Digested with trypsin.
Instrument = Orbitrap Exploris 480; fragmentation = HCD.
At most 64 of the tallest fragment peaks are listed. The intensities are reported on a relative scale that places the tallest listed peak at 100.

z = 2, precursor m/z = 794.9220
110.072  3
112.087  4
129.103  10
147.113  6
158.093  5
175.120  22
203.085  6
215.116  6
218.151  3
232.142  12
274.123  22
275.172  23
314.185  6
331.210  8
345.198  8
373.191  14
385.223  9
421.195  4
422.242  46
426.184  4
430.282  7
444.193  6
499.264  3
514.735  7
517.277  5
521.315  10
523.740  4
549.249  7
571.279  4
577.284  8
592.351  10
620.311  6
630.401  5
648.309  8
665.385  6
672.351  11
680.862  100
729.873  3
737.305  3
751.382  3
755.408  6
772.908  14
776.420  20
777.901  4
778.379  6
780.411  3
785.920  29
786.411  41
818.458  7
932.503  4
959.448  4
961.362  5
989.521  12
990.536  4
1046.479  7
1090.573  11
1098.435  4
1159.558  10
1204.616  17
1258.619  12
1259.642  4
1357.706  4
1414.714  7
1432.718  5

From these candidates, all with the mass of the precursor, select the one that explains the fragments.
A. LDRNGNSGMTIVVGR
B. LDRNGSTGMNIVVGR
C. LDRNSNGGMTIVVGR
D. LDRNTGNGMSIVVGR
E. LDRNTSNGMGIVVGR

Candidate D, LDRNTGNGMSIVVGR. b and y ion matches: 16 for A, 16 for B, 15 for C, 20 for D and 16 for E.

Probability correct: 99%
Fragment matches:
- 175.120: y1
- 232.142: y2
- 331.210: y3
- 430.282: y4
- 630.401: y6
- 818.458: y8
- 932.503: y9
- 989.521: y10
- 1090.573: y11
- 1204.616: y12
- 680.862: y13^2+
- 385.223: b3
- 499.264: b4
- 959.448: b9
- 1046.479: b10
- 523.740: b10^2+
- 1159.558: b11
- 1258.619: b12
- 1357.706: b13
- 1414.714: b14
- 158.093: y1-NH3
- 215.116: y2-NH3
- 314.185: y3-NH3
- 672.351: y13-NH3^2+
- 514.735: b10-H2O^2+
- 571.279: b11-H2O^2+
- 785.920: prec-H2O^2+
- 786.411: prec-NH3^2+
- 112.087: immonium R-NH3